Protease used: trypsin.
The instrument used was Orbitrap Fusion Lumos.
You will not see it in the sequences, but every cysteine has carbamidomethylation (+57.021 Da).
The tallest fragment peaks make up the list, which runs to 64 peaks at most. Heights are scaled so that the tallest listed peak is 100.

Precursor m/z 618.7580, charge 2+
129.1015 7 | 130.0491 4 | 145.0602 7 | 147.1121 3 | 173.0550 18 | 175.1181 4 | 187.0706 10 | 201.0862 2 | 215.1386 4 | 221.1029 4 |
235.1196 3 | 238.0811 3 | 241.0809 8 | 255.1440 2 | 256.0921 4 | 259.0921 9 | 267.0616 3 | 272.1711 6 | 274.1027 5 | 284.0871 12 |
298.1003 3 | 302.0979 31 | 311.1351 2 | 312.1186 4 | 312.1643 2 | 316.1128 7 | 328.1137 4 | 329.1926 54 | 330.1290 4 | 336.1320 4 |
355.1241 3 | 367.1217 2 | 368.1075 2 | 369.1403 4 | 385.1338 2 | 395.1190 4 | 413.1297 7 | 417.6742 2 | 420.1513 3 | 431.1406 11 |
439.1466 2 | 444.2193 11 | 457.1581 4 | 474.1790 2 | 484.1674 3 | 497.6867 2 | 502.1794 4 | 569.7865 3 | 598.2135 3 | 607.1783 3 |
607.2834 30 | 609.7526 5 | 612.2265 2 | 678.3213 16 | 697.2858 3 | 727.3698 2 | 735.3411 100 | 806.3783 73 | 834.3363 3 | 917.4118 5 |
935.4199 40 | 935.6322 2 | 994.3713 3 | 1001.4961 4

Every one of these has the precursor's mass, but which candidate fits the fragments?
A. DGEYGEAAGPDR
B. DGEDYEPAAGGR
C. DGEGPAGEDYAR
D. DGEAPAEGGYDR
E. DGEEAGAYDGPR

E, DGEEAGAYDGPR. Series b and y, matched ions: 5 for A, 4 for B, 4 for C, 4 for D and 13 for E.

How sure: 99%
Ions assigned: 145.0602 is a2; 173.0550 is b2; 175.1181 is y1; 187.0706 is GE internal; 201.0862 is EA internal; 241.0809 is EE-18 internal; 255.1440 is y2-17; 259.0921 is EE internal; 272.1711 is y2; 274.1027 is a3; 284.0871 is b3-18; 298.1003 is GEE-18 internal; 302.0979 is b3; 312.1186 is EEA-18 internal; 312.1643 is y3-17; 316.1128 is GEE internal; 329.1926 is y3; 330.1290 is EEA internal; 413.1297 is b4-18; 431.1406 is b4; 444.2193 is y4; 474.1790 is a5; 484.1674 is b5-18; 502.1794 is b5; 607.2834 is y5; 609.7526 is precursor-18^2; 612.2265 is b7-18; 678.3213 is y6; 735.3411 is y7; 806.3783 is y8; 917.4118 is y9-18; 935.4199 is y9